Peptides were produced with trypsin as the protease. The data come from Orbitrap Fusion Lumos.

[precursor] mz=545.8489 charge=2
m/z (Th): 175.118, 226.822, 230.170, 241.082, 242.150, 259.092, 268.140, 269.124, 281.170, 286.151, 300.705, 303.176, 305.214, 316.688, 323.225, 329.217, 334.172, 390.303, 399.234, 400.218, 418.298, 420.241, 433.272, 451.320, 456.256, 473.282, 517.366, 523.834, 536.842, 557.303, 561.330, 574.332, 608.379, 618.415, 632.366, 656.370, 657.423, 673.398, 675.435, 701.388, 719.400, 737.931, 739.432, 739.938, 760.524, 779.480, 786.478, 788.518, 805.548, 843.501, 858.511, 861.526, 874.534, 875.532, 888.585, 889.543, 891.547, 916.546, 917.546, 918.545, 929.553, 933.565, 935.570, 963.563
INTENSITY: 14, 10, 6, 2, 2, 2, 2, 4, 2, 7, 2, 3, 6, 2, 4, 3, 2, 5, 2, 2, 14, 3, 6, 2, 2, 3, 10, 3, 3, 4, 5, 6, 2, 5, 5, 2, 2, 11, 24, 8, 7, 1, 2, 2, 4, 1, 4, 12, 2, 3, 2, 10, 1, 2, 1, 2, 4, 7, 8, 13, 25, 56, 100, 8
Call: [TMTpro]-LVTGLQR
Certainty: high, 99%
Other candidates: none
Modified residues: a TMTpro tag on the N-terminus
Chemical formula: C42[13C]7H88N12[15N]2O13
Monoisotopic mass: 1089.6831 Da
Cleavages seen: 6 of 6
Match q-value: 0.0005
Measured neutral mass: 1089.683 Da
Order taken from the database: none
Interpreted peaks: b4 (675.44) | y1 (175.12) | b1 (418.30) | b5 (788.52) | y6 (673.40) | b2 (517.37) | y2-17 (286.15) | tag ion (305.21) | y5 (574.33) | a1 (390.30) | b3 (618.42) | a5 (760.52) | y5-17 (557.30) | y4 (473.28) | y2 (303.18) | precursor-18^2+ (536.84) | internal TGLQ (400.22) | b4-18 (657.42) | y6-17 (656.37) | y4-17 (456.26) | y3-17 (399.23)